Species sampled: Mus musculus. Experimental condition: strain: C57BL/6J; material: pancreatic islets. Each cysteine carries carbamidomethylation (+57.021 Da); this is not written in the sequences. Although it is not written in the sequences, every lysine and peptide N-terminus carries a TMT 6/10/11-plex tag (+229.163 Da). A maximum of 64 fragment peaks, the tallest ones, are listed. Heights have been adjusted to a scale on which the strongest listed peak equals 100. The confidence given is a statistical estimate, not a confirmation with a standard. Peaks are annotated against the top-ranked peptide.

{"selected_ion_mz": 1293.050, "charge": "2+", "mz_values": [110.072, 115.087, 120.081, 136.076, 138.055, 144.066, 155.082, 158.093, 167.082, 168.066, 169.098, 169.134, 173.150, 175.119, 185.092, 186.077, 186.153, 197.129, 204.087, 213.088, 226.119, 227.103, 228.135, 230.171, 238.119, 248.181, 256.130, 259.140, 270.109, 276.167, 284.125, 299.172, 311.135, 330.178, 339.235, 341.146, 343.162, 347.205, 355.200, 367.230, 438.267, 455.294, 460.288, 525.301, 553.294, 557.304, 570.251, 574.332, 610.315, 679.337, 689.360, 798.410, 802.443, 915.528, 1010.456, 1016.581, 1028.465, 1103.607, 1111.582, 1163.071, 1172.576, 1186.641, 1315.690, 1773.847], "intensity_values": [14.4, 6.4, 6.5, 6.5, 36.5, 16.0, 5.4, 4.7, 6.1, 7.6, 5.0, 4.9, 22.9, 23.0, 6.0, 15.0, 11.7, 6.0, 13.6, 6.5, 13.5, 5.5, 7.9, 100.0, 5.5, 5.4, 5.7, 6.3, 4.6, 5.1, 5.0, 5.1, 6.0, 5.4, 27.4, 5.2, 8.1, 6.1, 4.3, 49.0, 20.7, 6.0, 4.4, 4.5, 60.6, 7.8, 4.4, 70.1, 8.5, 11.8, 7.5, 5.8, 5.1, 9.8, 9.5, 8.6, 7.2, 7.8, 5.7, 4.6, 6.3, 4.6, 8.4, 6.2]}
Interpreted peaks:
| m/z | ion |
|---|---|
| 175.119 | y1 |
| 276.167 | y2 |
| 347.205 | y3 |
| 460.288 | y4 |
| 574.332 | y5 |
| 689.360 | y6 |
| 802.443 | y7 |
| 915.528 | y8 |
| 1016.581 | y9 |
| 1103.607 | y10 |
| 367.230 | b1 |
| 438.267 | b2 |
| 553.294 | b3 |
| 610.315 | b4 |
| 158.093 | y1-NH3 |
| 259.140 | y2-NH3 |
| 330.178 | y3-NH3 |
| 557.304 | y5-NH3 |
| 1186.641 | y11-CH4SO |
| 1315.690 | y12-CH4SO |
| 679.337 | b5-H3PO4 |
| 339.235 | a1 |
| 525.301 | a3 |
| 228.135 | int(NL) |
| 299.172 | int(NLA) |
| 343.162 | int(LDN) |
| 110.072 | immonium H |
| 120.081 | immonium F |
| 230.171 | whole tag |
Putative peptide: HADGS[Phospho]FS[Phospho]DEM[Oxidation]STILDNLATR
Confidence: less likely, 35%
Alternatives: HADGS[Phospho]FSDEM[Oxidation]S[Phospho]TILDNLATR - less likely, 30%; HADGSFS[Phospho]DEM[Oxidation]S[Phospho]TILDNLATR - less likely, 25%
Protein: Pro-glucagon (Gcg, P55095) | Protein's organism: Mus musculus